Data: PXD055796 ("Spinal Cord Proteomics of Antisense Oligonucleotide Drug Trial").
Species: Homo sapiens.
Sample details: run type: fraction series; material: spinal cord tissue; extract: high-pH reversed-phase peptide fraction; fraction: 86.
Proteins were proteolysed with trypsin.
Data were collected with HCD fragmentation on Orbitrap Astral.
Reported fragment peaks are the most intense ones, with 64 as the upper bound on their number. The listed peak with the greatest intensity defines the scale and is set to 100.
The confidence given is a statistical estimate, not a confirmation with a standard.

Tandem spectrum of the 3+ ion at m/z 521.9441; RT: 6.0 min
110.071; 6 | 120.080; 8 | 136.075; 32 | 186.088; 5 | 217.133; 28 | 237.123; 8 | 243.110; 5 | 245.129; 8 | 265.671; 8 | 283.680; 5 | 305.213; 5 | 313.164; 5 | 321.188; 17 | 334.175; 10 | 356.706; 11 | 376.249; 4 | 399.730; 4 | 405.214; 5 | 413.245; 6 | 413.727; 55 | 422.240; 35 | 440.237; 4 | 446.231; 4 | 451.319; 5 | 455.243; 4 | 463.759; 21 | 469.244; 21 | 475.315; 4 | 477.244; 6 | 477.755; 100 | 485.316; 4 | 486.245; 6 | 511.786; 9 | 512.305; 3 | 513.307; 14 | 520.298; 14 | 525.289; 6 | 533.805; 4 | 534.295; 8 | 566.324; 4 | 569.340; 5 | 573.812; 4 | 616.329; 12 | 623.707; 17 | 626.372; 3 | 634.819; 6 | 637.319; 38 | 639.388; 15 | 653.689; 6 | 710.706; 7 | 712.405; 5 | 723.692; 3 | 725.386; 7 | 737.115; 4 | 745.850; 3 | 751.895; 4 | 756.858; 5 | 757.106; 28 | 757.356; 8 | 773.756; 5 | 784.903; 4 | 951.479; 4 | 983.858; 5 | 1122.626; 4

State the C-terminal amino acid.
A = alanine.

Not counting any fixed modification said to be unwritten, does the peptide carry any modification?
Yes - a TMTpro tag on the N-terminus.

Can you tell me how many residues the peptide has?
Residue count: 11.

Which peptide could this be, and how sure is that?
1. (+304.21)-AHQANQLYPFA	99%

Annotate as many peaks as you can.
237.123 y2; 334.175 y3; 376.249 b1; 513.307 b2; 321.188 b3²⁺; 712.405 b4; 356.706 b4²⁺; 413.727 b5²⁺; 477.755 b6²⁺; 534.295 b7²⁺; 405.214 b5-NH3²⁺; 469.244 b6-NH3²⁺; 525.289 b7-H2O²⁺; 485.316 a2; 186.088 internal-AN; 217.133 internal-PF-CO; 243.110 internal-NQ; 245.129 internal-PF; 110.071 imm(H); 120.080 imm(F); 136.075 imm(Y); 305.213 tag ion

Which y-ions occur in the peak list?
y2 and y3.

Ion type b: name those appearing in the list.
b1, b2, b3, b4, b5, b6 and b7.

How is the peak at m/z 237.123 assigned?
Peak at m/z 237.123, assigned y2: the last 2 residues (FA), charge 1+.

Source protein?
Cytoplasmic dynein 1 heavy chain 1 (DYNC1H1, Q14204), residues 768 to 778.